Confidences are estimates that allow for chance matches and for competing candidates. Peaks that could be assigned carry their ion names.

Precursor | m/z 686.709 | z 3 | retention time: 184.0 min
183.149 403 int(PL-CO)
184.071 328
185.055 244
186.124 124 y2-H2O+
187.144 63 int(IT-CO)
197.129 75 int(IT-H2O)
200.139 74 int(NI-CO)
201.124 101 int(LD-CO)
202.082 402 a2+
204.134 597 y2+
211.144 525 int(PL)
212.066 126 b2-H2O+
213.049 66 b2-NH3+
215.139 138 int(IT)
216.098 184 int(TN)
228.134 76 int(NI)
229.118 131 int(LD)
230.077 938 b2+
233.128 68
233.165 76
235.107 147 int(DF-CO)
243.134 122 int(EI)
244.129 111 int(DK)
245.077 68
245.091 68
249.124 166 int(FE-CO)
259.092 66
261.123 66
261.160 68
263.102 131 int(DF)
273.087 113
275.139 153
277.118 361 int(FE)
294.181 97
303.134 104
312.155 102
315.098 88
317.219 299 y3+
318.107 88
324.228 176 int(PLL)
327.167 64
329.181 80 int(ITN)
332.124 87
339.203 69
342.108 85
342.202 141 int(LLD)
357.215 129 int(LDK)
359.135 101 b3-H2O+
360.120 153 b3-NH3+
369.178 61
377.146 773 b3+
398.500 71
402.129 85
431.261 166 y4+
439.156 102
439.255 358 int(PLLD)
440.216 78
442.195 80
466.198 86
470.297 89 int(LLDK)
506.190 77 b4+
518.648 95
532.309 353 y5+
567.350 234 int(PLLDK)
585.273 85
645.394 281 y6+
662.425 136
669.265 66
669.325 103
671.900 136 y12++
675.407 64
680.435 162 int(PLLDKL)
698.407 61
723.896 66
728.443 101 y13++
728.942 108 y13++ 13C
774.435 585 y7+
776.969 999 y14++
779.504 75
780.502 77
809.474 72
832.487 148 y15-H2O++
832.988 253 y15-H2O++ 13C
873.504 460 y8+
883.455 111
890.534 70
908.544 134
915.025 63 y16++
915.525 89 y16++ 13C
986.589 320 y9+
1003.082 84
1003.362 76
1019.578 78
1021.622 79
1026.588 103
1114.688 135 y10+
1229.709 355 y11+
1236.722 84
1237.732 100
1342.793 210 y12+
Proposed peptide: NDFEPLLDKLVEITNIGK (99%)
Modified residues: none; Chemical formula: C93H152N22O30; Intensity explained: 74%; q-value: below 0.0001; Organism: Chlorobaculum tepidum

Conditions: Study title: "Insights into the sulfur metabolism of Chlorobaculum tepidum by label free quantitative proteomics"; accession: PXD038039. Sample species: Chlorobaculum tepidum TLS. Sample details: material: whole cell lysate; time: 40 hours post incubation. Proteins were cut into peptides with trypsin. Fragmentation used: HCD.